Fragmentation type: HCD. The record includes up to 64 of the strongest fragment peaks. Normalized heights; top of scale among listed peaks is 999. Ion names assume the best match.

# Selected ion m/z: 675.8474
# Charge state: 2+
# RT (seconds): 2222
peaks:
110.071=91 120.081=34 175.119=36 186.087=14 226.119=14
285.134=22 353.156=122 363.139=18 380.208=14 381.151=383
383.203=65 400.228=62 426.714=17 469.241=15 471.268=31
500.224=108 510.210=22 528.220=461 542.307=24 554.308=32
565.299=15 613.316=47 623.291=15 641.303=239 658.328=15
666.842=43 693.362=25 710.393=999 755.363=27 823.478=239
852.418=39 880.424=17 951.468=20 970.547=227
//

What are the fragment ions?
710.39 -> y7, 528.22 -> b5, 381.15 -> b4, 823.48 -> y8, 641.30 -> b6, 970.55 -> y9, 353.16 -> a4, 500.22 -> a5, 110.07 -> imm H, 383.20 -> y3-NH3, 400.23 -> y3, 666.84 -> precursor-H2O²⁺, 175.12 -> y1, 120.08 -> imm F, 554.31 -> y10²⁺, 471.27 -> y4, 693.36 -> y7-NH3, 542.31 -> y5, 510.21 -> b5-H2O, 285.13 -> int(HF), 951.47 -> b10, 363.14 -> b4-H2O, 880.42 -> b9, 623.29 -> b6-H2O, 226.12 -> int(PQ)

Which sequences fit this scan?
1. (+42.01)-SGGHFIPAAAPQR (very strong)

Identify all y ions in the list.
y1, y3, y4, y5, y7, y8, y9 and y10.

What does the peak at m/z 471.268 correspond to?
The peak at m/z 471.268 is the ion y4, which here means the last 4 residues (APQR), charge 1+.

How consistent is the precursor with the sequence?
The mass error is -2.8 ppm, as the calculated m/z is 675.8493.

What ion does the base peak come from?
Ion: y7. m/z: 710.393. Corresponds to the last 7 residues (PAAAPQR), charge 1+.